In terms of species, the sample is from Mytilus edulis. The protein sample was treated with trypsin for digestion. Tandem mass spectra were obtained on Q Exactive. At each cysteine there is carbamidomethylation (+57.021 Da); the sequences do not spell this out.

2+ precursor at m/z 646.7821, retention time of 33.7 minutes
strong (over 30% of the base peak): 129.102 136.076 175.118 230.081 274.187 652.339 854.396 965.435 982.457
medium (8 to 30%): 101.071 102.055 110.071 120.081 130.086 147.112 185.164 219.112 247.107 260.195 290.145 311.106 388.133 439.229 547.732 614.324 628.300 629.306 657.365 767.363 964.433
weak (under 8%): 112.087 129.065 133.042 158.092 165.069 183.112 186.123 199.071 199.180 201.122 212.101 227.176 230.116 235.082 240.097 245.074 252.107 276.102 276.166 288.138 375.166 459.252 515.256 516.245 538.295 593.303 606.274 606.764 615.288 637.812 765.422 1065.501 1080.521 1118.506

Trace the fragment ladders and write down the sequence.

At charge 2+, a precursor m/z of 646.7821 gives a neutral mass of 1291.550 Da.

y fragments, read from the C-terminus, starting with one water and one proton (19.018):
y1 175.118: +156.100 = R
y2 276.166: +101.048 = T
y3 439.229: +163.063 = Y
y4 538.295: +99.066 = V
y5 652.339: +114.044 = N
y6 767.363: +115.024 = D
y7 854.396: +87.033 = S
y8 982.457: +128.061 = Q
Step from the last y ion to MH+: 310.10 = possibly M(+15.99) + Y (order not shown)

These steps get as far as (310.10 Da)QSDNVYTR, leaving the gaps open.

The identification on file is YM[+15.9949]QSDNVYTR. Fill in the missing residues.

310.10 = YM[+15.9949] (calculated 310.099)
The whole peptide comes to 1291.550 Da, against 1291.550 measured.

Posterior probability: 99%
Peak annotations:
ion	m/z
imm. Q	101.071
imm. R-NH3	112.087
imm. Y	136.076
y1-NH3	158.092
y1	175.118
b2-CH4SO	247.107
y2	276.166
b2	311.106
b3-CH4SO	375.166
y3	439.229
y4	538.295
y5	652.339
y6	767.363
y7	854.396
y8-NH3	965.435
y8	982.457